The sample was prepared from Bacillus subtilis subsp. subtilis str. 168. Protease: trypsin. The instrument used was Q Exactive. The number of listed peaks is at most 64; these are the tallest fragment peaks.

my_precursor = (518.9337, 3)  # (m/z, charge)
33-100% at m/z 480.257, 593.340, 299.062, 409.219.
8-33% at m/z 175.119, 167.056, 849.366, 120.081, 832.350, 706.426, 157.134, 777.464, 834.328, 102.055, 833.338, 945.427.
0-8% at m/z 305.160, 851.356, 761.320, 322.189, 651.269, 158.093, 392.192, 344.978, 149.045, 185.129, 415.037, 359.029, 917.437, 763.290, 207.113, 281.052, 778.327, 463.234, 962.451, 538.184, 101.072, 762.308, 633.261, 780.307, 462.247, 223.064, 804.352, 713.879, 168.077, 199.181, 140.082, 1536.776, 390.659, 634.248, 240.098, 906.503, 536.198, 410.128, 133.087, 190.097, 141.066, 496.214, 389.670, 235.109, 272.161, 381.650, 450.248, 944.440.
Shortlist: {"QGAEQIEAILASFR and a sodium ion in place of a proton (+21.982 Da), position not fixed by the fragments": "90%"}
From protein: Phosphoglucomutase (pgcA, P18159) | Protein positions: 467-480 | Neutral mass: 1553.779 Da
Ions assigned: 175.119 y1; 322.189 y2; 409.219 y3; 480.257 y4; 593.340 y5; 706.426 y6; 777.464 y7; 906.503 y8; 713.879 y13++; 536.198 b5; 778.327 b7; 849.366 b8; 962.451 b9; 305.160 y2-NH3; 392.192 y3-NH3; 462.247 y4-H2O; 463.234 y4-NH3; 168.077 b2-H2O; 240.098 b3-NH3; 761.320 b7-NH3; 832.350 b8-NH3; 944.440 b9-H2O; 945.427 b9-NH3; 101.072 a1; 158.093 a2; 157.134 int(AI-CO); 185.129 int(AI); 207.113 int(SF-CO); 235.109 int(SF); 272.161 int(LAS); 102.055 imm(E); 120.081 imm(F)